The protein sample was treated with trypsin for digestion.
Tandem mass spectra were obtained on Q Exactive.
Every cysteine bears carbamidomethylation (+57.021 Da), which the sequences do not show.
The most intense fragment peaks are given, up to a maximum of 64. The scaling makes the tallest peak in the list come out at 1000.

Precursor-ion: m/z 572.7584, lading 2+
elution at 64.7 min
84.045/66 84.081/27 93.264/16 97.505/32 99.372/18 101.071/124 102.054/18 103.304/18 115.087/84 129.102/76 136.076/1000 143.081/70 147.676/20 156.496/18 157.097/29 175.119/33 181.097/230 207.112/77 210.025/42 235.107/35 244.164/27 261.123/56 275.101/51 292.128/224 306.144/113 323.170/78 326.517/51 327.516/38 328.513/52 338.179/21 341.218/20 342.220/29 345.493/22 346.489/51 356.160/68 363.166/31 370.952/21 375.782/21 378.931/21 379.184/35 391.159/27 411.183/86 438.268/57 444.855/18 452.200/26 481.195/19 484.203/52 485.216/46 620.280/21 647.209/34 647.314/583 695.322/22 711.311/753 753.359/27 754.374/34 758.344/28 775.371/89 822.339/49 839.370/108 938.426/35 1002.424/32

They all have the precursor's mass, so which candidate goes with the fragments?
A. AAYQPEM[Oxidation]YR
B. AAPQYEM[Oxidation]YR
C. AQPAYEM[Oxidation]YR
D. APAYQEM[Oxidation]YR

AAYQPEM[Oxidation]YR, labeled A. Matched b and y ions stand at 9 for A, 5 for B, 3 for C and 3 for D.

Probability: 99%
Fragment ions: immonium E-H2O 84.05, immonium Q 101.07, immonium E 102.05, a2 115.09, immonium Y 136.08, b2 143.08, y1 175.12, internal-AY-CO 207.11, internal-AY 235.11, internal-YQ 292.13, b3 306.14, y2 338.18, y5 2+ 356.16, internal-AYQ 363.17, y6-H2O 2+ 411.18, y3 485.22, y5-CH4SO 647.31, y5 711.31, y6-CH4SO 775.37, y6-NH3 822.34, y6 839.37, y7 1002.42